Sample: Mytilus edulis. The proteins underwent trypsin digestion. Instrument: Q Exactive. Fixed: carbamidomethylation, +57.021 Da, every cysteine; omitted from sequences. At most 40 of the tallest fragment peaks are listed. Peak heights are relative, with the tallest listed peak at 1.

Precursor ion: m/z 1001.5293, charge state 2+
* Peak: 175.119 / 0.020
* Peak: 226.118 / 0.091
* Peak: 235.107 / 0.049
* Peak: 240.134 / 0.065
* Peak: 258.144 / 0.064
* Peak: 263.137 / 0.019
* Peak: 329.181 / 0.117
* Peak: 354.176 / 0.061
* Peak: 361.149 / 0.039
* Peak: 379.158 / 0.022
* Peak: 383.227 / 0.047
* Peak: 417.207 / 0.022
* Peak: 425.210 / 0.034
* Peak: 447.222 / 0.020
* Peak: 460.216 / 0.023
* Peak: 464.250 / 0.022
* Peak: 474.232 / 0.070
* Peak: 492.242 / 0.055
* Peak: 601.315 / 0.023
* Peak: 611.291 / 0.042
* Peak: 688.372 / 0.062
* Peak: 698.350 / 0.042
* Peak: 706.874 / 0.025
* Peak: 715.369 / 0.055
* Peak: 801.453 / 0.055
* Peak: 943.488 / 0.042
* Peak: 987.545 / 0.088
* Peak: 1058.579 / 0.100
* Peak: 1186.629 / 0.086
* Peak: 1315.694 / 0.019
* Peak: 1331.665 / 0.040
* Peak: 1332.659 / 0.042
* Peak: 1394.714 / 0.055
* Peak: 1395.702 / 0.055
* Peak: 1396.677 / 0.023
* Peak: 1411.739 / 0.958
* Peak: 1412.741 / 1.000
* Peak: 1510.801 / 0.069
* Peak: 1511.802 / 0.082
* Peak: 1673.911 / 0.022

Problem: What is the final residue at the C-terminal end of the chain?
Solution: Arginine (R).

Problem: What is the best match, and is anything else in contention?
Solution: GSIAYVPQQAWIQNATVR, 99%

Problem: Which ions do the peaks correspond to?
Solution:
y1	175.12
internal PQ	226.12
internal AY	235.11
b3-H2O	240.13
b3	258.14
internal YV	263.14
b4	329.18
internal PQQ	354.18
internal PQQA	425.21
a5	464.25
b5-H2O	474.23
b5	492.24
internal PQQAW	611.29
b7	688.37
y7	801.45
y8	987.55
y9	1058.58
y10	1186.63
y12-NH3	1394.71
y12	1411.74
y12 iso1	1412.74
y13	1510.80
y13 iso1	1511.80

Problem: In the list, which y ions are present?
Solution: y1, y7, y8, y9, y10, y12 and y13.

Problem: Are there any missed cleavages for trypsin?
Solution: Zero.

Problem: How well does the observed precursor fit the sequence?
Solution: With a calculated m/z of 1001.5289, the error comes to +0.4 ppm.

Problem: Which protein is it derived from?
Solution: ABC-type glutathione-S-conjugate transporter (MEDL_58074, A0A8S3UR05), residues 666 to 683 (not unique: other genes encoding it, 2).